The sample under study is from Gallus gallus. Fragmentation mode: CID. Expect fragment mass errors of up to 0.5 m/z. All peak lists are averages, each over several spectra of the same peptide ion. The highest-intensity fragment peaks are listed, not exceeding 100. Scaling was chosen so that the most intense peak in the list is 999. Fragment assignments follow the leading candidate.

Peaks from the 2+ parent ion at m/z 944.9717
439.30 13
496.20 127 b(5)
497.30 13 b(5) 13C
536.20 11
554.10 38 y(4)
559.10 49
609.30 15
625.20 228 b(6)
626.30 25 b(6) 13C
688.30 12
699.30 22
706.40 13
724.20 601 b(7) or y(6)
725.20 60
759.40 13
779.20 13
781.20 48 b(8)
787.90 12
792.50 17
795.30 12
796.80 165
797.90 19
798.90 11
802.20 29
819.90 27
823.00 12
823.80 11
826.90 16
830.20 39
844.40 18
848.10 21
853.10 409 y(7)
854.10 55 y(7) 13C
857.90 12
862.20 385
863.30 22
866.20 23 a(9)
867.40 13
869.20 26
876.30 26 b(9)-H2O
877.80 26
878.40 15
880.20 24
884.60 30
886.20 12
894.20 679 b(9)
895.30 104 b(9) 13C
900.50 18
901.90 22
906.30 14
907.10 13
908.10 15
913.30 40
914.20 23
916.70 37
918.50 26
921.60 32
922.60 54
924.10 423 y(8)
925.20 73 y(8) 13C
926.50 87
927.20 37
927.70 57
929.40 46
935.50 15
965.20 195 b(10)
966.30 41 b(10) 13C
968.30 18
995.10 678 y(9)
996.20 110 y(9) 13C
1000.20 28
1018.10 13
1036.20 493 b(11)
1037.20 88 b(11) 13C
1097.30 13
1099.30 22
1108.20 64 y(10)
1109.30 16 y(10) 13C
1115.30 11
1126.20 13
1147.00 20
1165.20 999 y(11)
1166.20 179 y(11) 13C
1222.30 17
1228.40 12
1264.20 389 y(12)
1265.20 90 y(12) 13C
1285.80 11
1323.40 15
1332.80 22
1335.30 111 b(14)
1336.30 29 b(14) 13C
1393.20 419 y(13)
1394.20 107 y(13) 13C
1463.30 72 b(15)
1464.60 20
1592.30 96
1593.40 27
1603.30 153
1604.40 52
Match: VADPIEVGIAAEGLQEMF
Match confidence: 99%
Molecular formula: C84H133N19O28S
Intensity explained: 75%
Protein: Vitellogenin-1 (VTG1, P87498)
Protein positions: 674-691